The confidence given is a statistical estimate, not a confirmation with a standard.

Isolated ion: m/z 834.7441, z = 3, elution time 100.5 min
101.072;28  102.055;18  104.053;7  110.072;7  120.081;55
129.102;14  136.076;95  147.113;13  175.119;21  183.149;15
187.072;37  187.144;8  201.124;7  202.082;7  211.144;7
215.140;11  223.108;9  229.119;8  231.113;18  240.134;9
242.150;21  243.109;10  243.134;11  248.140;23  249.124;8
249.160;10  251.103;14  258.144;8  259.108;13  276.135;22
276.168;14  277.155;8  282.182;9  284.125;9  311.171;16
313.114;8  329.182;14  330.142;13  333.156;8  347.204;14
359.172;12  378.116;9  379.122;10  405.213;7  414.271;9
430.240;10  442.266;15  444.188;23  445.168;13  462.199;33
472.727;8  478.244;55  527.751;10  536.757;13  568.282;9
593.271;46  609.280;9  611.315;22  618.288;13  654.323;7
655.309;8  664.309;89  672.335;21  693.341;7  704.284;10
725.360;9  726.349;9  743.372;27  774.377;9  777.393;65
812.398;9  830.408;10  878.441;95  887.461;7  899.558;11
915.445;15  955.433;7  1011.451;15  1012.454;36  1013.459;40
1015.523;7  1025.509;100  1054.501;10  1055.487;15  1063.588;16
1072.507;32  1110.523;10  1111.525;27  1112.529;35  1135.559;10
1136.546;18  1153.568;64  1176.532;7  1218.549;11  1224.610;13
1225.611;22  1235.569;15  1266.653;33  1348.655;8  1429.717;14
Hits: {"QFGEPLASNQYLQFTLADMATR as its M+1 isotope": "90%"}
Modified residues: none
Formula: C111H169N29O35S
Theoretical neutral mass: 2500.2057 Da
Intensity explained: 72%
Species: Homo sapiens
Measured neutral mass: 2501.210 Da (M+1 peak)
Peak identities: a(1) (101.072), Imm-E (102.055), Imm-M (104.053), Imm-F (120.081), Imm-Y (136.076), y(1) (175.119), PL-CO internal (183.149), GE internal (187.072), TL-CO internal (187.144), SN internal (202.082), PL internal (211.144), TL internal (215.140), y(4)-NH3++ (231.113), LQ internal (242.150), NQ internal (243.109), a(2) (248.140), FT internal (249.124), YL-CO internal (249.160), b(2)-NH3 (259.108), b(2) (276.135), y(2) (276.168), YL internal (277.155), PLA internal (282.182), GEP internal (284.125), SNQ internal (330.142), b(3) (333.156), y(3) (347.204), QYL internal (405.213), b(4)-H2O (444.188), b(4)-NH3 (445.168), b(4) (462.199), y(4) (478.244), y(10)-H2O++ (568.282), y(5) (593.271), PLASNQ internal (611.315), b(6)-H2O (654.323), b(6)-NH3 (655.309), y(6) (664.309), b(6) (672.335), b(7)-H2O (725.360), b(7)-NH3 (726.349), b(7) (743.372), y(7) (777.393), b(8)-H2O (812.398), b(8) (830.408), y(8) (878.441), y(16)++ (915.445), y(9) (1025.509), b(10)-H2O (1054.501), b(10)-NH3 (1055.487), b(10) (1072.507), y(10)-H2O (1135.559), y(10)-NH3 (1136.546), y(10) (1153.568), b(11)-NH3 (1218.549), b(11) (1235.569), y(11) (1266.653), b(12) (1348.655), y(12) (1429.717)

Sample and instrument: The biological material was derived from Homo sapiens. The sample: material: bladder tissue; method: LC-MS/MS, Q Exactive HF. Protein digestion was performed with trypsin. Fragment ions were generated by HCD.